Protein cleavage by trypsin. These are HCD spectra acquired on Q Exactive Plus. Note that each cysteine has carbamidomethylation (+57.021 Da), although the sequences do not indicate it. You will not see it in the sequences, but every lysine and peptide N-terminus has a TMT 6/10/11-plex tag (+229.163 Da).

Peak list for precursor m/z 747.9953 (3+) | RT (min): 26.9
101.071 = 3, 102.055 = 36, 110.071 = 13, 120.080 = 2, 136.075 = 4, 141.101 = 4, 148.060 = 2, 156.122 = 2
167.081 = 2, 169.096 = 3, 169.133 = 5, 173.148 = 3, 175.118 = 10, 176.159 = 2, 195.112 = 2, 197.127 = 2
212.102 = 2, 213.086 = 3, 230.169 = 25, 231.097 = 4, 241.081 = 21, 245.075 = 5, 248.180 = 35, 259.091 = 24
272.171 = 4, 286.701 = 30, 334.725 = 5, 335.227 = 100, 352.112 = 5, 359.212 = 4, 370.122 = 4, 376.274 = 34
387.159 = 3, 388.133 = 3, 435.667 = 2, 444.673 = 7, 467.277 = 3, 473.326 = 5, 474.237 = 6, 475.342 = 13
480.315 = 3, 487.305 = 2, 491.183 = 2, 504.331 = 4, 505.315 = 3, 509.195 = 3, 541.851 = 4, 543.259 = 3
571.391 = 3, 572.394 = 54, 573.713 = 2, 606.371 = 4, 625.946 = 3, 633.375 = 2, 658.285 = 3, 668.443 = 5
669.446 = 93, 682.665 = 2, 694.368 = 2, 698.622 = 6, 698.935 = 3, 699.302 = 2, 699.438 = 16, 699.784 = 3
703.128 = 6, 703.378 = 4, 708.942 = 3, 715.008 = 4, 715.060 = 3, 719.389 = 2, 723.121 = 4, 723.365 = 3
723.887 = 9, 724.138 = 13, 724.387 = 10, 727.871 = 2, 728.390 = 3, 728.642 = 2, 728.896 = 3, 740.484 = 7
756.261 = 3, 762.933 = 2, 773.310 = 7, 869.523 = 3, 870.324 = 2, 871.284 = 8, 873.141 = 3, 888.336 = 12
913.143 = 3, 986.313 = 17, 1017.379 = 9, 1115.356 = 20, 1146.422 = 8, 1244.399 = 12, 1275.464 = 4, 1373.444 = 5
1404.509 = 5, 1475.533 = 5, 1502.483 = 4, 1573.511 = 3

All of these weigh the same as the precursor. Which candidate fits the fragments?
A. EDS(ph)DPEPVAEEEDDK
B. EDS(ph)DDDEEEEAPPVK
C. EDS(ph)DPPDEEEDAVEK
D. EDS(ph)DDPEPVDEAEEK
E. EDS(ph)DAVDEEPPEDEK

B = EDS(ph)DDDEEEEAPPVK. Compare the matched b and y ions: 4 for A, 18 for B, 5 for C, 6 for D and 5 for E.

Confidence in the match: secure, 99%
Annotation: y1+ = 376.274, y2+ = 475.342, y3+ = 572.394, y3++ = 286.701, y4+ = 669.446, y4++ = 335.227, y5+ = 740.484, y6+ = 869.523, b1+ = 359.212, b2+ = 474.237, b4+ = 756.261, b5+ = 871.284, b6+ = 986.313, b7+ = 1115.356, b8+ = 1244.399, b9+ = 1373.444, b10+ = 1502.483, b11+ = 1573.511, b3-H3PO4+ = 543.259, b4-H3PO4+ = 658.285, b5-H3PO4+ = 773.310, b6-H3PO4+ = 888.336, b7-H3PO4+ = 1017.379, b8-H3PO4+ = 1146.422, b9-H3PO4+ = 1275.464, b10-H3PO4+ = 1404.509, b11-H3PO4+ = 1475.533, internal-AP-CO = 141.101, internal-AP = 169.096, internal-PV-CO = 169.133, internal-PP = 195.112, internal-PV = 197.127, internal-EE-CO = 231.097, internal-EE-H2O = 241.081, internal-DE = 245.075, internal-EE = 259.091, internal-EEE-H2O = 370.122, internal-EEE = 388.133, Imm-E = 102.055, intact tag = 230.169